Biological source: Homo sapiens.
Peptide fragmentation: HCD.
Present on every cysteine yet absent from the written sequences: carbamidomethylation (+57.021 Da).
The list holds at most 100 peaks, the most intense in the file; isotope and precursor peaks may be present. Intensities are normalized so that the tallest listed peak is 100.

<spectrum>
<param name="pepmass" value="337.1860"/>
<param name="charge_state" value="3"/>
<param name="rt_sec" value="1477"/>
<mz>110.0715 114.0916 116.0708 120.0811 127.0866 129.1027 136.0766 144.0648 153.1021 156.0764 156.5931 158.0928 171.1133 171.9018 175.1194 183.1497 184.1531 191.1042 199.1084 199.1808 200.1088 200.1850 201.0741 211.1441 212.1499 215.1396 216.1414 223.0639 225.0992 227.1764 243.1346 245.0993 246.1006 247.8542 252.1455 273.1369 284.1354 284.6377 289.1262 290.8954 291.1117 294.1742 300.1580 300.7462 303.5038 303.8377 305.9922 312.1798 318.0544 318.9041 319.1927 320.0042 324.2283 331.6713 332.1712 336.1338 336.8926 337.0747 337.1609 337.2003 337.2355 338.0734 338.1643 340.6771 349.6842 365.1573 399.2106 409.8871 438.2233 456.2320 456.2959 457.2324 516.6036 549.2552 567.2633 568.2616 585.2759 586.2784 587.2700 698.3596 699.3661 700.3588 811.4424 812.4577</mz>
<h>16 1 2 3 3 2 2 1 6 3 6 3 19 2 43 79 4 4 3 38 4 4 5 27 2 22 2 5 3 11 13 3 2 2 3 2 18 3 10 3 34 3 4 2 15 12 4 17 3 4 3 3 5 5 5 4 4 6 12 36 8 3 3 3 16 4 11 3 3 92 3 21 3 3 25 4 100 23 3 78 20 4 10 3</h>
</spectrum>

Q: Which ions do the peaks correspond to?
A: Imm-H at 110.0715 | y2^2 at 156.5931 | y1-NH3 at 158.0928 | a2 at 171.1133 | y1 at 175.1194 | PI-CO internal at 183.1497 | PI-CO internal 13C at 184.1531 | y3-H2O^2 at 191.1042 | b2 at 199.1084 | IL-CO internal at 199.1808 | y3^2 at 200.1088 | IL-CO internal 13C at 200.1850 | PI internal at 211.1441 | PI internal 13C at 212.1499 | LE-CO internal at 215.1396 | LE-CO internal 13C at 216.1414 | SH internal at 225.0992 | IL internal at 227.1764 | LE internal at 243.1346 | y5-H2O^2 at 284.1354 | y5-H2O^2 13C at 284.6377 | LEG internal at 300.1580 | y8^3 at 303.5038 | y8^3 13C at 303.8377 | y2 at 312.1798 | PIL internal at 324.2283 | y6-H2O^2 at 340.6771 | y6^2 at 349.6842 | y3 at 399.2106 | y4-H2O at 438.2233 | y4 at 456.2320 | y4 13C at 457.2324 | y5-H2O at 567.2633 | y5-H2O 13C at 568.2616 | y5 at 585.2759 | y5 13C at 586.2784 | y6 at 698.3596 | y6 13C at 699.3661 | y7 at 811.4424

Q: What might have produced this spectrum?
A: TPILEGSHR
How sure: high, 99%